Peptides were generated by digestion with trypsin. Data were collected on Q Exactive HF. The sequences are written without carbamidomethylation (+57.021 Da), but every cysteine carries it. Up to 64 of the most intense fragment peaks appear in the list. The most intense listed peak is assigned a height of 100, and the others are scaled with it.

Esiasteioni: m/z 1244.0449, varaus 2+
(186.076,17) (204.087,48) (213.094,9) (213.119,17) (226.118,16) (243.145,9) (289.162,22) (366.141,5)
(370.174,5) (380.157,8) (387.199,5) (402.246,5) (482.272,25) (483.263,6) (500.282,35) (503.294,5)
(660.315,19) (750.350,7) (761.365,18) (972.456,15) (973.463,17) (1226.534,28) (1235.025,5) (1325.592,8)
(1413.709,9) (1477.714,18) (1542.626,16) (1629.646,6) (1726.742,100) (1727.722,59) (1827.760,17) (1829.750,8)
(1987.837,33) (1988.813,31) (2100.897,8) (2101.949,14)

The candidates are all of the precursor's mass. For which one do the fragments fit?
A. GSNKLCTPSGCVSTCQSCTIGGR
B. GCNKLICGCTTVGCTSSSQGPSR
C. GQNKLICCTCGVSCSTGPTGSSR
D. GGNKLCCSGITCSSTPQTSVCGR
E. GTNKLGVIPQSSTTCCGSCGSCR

Answer A: GSNKLCTPSGCVSTCQSCTIGGR. In terms of matched b and y ions, the counts are 16 for A, 0 for B, 0 for C, 0 for D and 0 for E.

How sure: 99%
Annotation:
289.16: y3
402.25: y4
503.29: y5
750.35: y7
1226.53: y11
1325.59: y12
1542.63: y14
1629.65: y15
1726.74: y16
1827.76: y17
1987.84: y18
2100.90: y19
387.20: b4
500.28: b5
660.32: b6
761.37: b7
370.17: b4-17
482.27: b5-18
483.26: b5-17
1235.03: precursor-18^2+
243.15: int. NK